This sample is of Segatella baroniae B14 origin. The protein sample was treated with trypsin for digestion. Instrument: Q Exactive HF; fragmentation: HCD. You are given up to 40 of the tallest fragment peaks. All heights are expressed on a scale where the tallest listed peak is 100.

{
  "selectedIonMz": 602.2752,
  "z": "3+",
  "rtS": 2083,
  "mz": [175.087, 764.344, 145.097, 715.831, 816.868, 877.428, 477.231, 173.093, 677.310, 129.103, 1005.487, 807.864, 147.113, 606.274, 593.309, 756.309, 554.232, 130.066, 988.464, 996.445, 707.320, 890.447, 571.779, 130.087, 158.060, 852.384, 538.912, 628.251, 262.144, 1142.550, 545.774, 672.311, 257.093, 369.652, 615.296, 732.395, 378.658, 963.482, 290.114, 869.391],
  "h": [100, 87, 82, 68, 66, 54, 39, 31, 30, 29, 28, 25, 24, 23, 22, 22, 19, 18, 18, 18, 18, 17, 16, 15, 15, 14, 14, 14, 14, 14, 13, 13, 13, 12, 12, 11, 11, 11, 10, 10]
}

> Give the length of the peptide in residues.
Peptide length = 17 residues.

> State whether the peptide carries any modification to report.
Affirmative: oxidation on W3.

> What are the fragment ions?
147.113 y1, 477.231 y5, 606.274 y6, 677.310 y7, 764.344 y8, 877.428 y9, 1005.487 y10, 1142.550 y11, 571.779 y11^2, 615.296 y12^2, 672.311 y13^2, 715.831 y14^2, 816.868 y15^2, 852.384 y16^2, 173.093 b2, 129.103 y1-18, 130.087 y1-17, 988.464 y10-17, 707.320 y14-17^2, 807.864 y15-18^2, 145.097 a2, 290.114 internal-W(ox)S

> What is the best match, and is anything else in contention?
1. TAW(ox)SNSHQISAEGGTDK - 90%

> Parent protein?
TonB-dependent receptor, plug (PBR_0363, D8DY14), residues 328 to 344.

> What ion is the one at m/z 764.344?
m/z 764.344 is y8: the last 8 residues (SAEGGTDK), charge 1+.